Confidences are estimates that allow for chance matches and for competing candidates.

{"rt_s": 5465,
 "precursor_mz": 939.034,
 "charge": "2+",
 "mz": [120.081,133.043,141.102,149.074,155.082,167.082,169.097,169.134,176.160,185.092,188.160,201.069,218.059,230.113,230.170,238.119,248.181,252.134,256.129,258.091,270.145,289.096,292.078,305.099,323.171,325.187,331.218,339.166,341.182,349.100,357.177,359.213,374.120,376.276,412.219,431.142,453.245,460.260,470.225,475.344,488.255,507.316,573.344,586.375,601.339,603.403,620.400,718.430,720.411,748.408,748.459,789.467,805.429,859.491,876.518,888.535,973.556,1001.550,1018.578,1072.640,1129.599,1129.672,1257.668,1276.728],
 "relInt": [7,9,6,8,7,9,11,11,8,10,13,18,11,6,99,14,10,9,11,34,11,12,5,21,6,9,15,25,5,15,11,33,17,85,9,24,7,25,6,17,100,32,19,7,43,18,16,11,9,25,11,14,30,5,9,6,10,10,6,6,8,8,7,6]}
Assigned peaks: 376.276 y1 +K[+229.1629] | 507.316 y2 +M | 620.400 y3 +I | 748.459 y4 +Q | 876.518 y5 +Q | 1072.640 y7 +PV | 1276.728 y9 +FG | 359.213 b1 +[+229.1629]-E | 488.255 b2 +E | 601.339 b3 +I | 748.408 b4 +F | 805.429 b5 +G | 1001.550 b7 +PV | 1129.599 b8 +Q | 1257.668 b9 +Q | 859.491 y5-NH3 | 331.218 a1 | 460.260 a2 | 573.344 a3 | 720.411 a4 | 973.556 a7 | 155.082 int(GP) | 325.187 int(PVQ) | 453.245 int(PVQQ) | 120.081 imm F | 230.170 cleaved tag
Leading candidate: [+229.1629]-EEIFGPVQQIMK[+229.1629]
Confidence in the match: 0.99
Other possibilities: none found
Theoretical neutral mass: 1876.0534 Da
Share of listed intensity explained: 58%
Measured neutral mass: 1876.053 Da

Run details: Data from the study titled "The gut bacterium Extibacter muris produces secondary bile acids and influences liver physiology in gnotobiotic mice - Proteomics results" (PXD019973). Sample organism: Mus musculus. Experimental condition: material: liver. The peptides come from proteins digested with trypsin. Spectrometer: Q Exactive HF.